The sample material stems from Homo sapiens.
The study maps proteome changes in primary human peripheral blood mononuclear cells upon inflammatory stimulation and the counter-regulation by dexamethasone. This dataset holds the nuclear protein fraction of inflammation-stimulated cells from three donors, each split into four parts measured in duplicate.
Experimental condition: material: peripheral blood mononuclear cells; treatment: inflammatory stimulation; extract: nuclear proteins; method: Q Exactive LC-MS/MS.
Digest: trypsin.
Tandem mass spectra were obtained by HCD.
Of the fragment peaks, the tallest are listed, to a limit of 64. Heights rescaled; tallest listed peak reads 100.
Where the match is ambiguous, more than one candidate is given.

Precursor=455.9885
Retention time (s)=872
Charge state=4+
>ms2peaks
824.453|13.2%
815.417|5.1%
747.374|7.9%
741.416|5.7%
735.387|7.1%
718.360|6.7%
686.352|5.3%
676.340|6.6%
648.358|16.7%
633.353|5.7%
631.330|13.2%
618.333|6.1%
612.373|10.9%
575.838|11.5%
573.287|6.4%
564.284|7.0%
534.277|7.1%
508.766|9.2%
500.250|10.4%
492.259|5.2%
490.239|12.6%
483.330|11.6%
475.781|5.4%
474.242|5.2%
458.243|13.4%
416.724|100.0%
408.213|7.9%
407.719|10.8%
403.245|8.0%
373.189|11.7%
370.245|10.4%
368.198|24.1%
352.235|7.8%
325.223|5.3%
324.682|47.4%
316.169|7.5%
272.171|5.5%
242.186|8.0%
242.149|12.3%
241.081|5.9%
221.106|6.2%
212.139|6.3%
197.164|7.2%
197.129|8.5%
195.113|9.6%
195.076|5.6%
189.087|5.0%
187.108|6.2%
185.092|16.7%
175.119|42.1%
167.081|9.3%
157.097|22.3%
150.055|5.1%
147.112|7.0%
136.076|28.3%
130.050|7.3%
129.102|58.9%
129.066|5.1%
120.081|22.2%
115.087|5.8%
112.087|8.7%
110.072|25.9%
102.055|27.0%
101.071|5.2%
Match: KLQLEETM(ox)PSPYGRR, 99%
Mods: oxidation on M8
Intensity explained: 62%
From protein: DNA topoisomerase 2-beta (TOP2B, Q02880)
Location: 1227-1241
Protein's organism: Homo sapiens
Neutral mass: 1819.925 Da
Fragment ions: 101.07 imm(Q), 102.06 imm(E), 112.09 imm(R-NH3), 136.08 imm(Y), 157.10 internal-PS-CO, 167.08 internal-PS-H2O, 175.12 y1, 185.09 internal-PS, 242.15 internal-LQ, 242.19 b2, 316.17 y5-NH3^2, 324.68 y5^2, 352.24 b3-H2O, 368.20 y6^2, 370.25 b3, 407.72 y7-H2O^2, 408.21 y7-NH3^2, 416.72 y7^2, 458.24 y8-CH4SO^2, 474.24 internal-PYGR, 483.33 b4, 490.24 y8^2, 534.28 y4-NH3, 612.37 b5, 631.33 y5-NH3, 648.36 y5, 718.36 y6-NH3, 735.39 y6, 741.42 b6, 815.42 y7-NH3, 824.45 b7-H2O